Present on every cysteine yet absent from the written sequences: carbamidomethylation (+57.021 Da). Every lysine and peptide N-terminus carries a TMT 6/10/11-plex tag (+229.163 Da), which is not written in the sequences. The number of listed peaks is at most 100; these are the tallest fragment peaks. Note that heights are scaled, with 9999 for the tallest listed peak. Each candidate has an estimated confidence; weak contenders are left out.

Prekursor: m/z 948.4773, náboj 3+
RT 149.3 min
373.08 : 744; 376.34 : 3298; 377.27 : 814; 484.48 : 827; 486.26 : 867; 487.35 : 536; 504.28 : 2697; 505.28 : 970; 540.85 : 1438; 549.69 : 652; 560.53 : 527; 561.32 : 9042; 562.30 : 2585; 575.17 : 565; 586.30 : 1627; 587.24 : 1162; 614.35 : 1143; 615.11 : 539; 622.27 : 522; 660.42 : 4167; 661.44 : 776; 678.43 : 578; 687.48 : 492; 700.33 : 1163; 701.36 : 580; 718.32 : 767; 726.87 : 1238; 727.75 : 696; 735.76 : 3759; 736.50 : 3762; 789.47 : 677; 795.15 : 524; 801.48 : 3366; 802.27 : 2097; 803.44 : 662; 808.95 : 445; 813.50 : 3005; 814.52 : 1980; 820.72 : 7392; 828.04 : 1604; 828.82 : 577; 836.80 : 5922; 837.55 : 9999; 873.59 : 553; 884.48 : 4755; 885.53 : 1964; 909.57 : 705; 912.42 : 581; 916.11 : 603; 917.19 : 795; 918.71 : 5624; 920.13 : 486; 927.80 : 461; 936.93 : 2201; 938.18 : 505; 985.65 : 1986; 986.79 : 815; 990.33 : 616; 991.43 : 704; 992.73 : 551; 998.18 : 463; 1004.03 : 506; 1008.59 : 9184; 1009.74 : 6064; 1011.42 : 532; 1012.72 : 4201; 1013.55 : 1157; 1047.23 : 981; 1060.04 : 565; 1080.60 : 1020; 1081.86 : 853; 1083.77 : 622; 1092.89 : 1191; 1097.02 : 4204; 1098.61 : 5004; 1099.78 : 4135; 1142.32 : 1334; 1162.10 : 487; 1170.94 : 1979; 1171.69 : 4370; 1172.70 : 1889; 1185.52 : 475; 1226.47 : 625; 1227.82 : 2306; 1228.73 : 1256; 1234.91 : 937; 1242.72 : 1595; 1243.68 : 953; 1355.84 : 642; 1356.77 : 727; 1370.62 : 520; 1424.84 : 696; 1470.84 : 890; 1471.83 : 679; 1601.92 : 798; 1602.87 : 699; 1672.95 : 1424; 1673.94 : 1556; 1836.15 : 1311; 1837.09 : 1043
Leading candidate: QLNDIATLEQDMAYGMCVGQK (prob. 0.99)
Mods: only the fixed ones
Chemical formula: C115[13C]8H201N29[15N]2O39S3
Calculated mass: 2842.4069 Da
Mass error: +1.1 ppm
Cleavages seen: 16 of 20
Precursor neutral mass: 2842.410 Da
Order taken from the database: Q1-D4, G15-M16
Labelled peaks: 376.34 is y1, 377.27 is y1 M+1, 486.26 is y2-H2O, 504.28 is y2, 505.28 is y2 M+1, 561.32 is y3, 562.30 is y3 M+1, 586.30 is y8(2+), 614.35 is b9(2+), 660.42 is y4, 661.44 is y4 M+1, 687.48 is y10(2+), 700.33 is b4, 701.36 is b4 M+1, 726.87 is b11-H2O(2+), 735.76 is b11(2+), 801.48 is b12(2+), 808.95 is y12(2+), 813.50 is b5, 814.52 is b5 M+1, 820.72 is y5, 828.04 is b13-H2O(2+), 836.80 is b13(2+), 873.59 is y13(2+), 884.48 is b6, 885.53 is b6 M+1, 909.57 is b14-H2O(2+), 918.71 is b14(2+), 938.18 is b15-H2O(2+), 985.65 is b7, 986.79 is b7 M+1, 1008.59 is y7, 1009.74 is y7 M+1, 1012.72 is b16(2+), 1080.60 is b8-H2O, 1083.77 is b17-H2O(2+), 1092.89 is b17(2+), 1098.61 is b8, 1099.78 is b8 M+1, 1142.32 is b18(2+), 1170.94 is b19(2+), 1171.69 is y8, 1172.70 is y8 M+1, 1227.82 is b9, 1228.73 is b9 M+1, 1234.91 is b20(2+) or y20-H2O(2+), 1242.72 is y9, 1355.84 is b10, 1470.84 is b11, 1471.83 is b11 M+1, 1601.92 is b12, 1602.87 is b12 M+1, 1672.95 is b13, 1673.94 is b13 M+1, 1836.15 is b14, 1837.09 is b14 M+1

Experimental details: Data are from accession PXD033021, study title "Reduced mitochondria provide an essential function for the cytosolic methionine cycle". The sample was obtained from Paratrimastix pyriformis. Conditions of this sample: material: cells; tmt channels: differential centrifugation subcellular fractions (LOPIT). Digestion enzyme: trypsin. Peptides were fragmented with CID and the spectra were recorded on Orbitrap Fusion. Fragments were measured at unit resolution, so match them within 0.5 m/z.